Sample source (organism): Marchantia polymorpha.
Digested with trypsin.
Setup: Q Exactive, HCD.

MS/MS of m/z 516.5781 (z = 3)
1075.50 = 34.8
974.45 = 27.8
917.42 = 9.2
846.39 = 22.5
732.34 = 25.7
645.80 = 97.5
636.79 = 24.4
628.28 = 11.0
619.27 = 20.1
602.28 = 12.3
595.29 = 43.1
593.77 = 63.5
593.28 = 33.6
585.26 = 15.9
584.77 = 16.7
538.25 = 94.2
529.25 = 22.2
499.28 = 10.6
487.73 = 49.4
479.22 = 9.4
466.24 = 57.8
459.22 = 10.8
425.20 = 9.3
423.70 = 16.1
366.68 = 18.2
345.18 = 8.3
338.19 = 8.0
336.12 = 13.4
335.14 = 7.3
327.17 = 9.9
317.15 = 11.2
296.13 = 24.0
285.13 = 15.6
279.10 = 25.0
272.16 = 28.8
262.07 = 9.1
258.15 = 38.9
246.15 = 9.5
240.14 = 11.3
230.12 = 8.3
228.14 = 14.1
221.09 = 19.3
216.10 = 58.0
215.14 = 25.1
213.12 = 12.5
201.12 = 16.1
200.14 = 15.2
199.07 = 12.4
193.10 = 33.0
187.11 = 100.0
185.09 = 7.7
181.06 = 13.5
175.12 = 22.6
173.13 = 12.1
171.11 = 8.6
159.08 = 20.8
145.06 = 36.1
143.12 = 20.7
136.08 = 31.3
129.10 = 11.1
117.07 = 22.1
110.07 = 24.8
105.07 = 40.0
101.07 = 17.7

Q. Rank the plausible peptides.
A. SGLSQTGANHEGAYR
Confidence: very strong, 99%

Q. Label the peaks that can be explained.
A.
* 175.12 = y1+
* 338.19 = y2+
* 466.24 = y4+
* 595.29 = y5+
* 732.34 = y6+
* 366.68 = y6++
* 846.39 = y7+
* 423.70 = y7++
* 459.22 = y8++
* 974.45 = y9+
* 487.73 = y9++
* 1075.50 = y10+
* 538.25 = y10++
* 602.28 = y11++
* 645.80 = y12++
* 145.06 = b2+
* 258.15 = b3+
* 345.18 = b4+
* 479.22 = y9-NH3++
* 529.25 = y10-H2O++
* 593.28 = y11-H2O++
* 593.77 = y11-NH3++
* 636.79 = y12-H2O++
* 240.14 = b3-H2O+
* 327.17 = b4-H2O+
* 117.07 = a2+
* 143.12 = int. GL-CO
* 159.08 = int. TG
* 171.11 = int. GL
* 173.13 = int. LS-CO
* 201.12 = int. LS
* 216.10 = int. SQ
* 230.12 = int. QT
* 317.15 = int. SQT
* 101.07 = imm Q
* 110.07 = imm H
* 136.08 = imm Y

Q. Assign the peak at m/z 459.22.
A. At m/z 459.22: y8++, corresponding to the last 8 residues (ANHEGAYR), charge 2+.

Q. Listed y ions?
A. y1, y2, y4, y5, y6, y7, y8, y9, y10, y11 and y12.

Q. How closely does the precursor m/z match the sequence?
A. We calculate m/z 516.5781, so the error is 0.0 ppm.